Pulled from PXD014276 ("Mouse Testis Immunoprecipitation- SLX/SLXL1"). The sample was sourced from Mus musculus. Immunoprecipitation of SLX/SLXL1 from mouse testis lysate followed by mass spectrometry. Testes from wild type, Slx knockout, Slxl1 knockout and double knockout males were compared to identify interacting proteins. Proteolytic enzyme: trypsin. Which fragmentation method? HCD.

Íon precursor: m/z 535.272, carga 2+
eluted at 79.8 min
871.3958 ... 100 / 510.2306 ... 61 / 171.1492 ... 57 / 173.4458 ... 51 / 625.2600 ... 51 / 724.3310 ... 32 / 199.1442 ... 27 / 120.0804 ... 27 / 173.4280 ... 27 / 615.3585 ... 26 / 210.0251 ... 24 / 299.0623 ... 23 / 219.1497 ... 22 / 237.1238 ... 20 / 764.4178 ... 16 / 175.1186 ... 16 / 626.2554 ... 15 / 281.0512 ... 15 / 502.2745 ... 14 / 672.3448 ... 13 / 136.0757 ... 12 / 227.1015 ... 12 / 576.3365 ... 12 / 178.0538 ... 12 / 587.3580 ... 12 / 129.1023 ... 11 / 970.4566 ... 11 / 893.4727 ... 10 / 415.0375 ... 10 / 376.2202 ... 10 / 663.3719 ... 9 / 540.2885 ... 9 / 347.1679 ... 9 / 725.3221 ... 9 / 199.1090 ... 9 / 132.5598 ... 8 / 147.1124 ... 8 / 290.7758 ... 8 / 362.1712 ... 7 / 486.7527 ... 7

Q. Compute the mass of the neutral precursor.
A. Mass (neutral) 1068.529 Da, computed as (m/z − 1.00728) × 2.

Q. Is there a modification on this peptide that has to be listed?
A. No, there is none to report.

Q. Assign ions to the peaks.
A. Imm-F = 120.0804, Imm-Y = 136.0757, a2 = 171.1492, y1 = 175.1186, b2 = 199.1442, y3 = 347.1679, int(FVD) = 362.1712, y4 = 510.2306, y5 = 625.2600, y6 = 724.3310, y7 = 871.3958, y8 = 970.4566

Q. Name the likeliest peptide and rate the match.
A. VVFVDYGDR
Confidence: 99%
Probably co-isolated: KMELLPETSSLTQK/3 at m/z 535.63, with y1 = 147.1124, y3 = 376.2202, y5 = 576.3365, b5 = 615.3585, y6 = 663.3719, y7 = 764.4178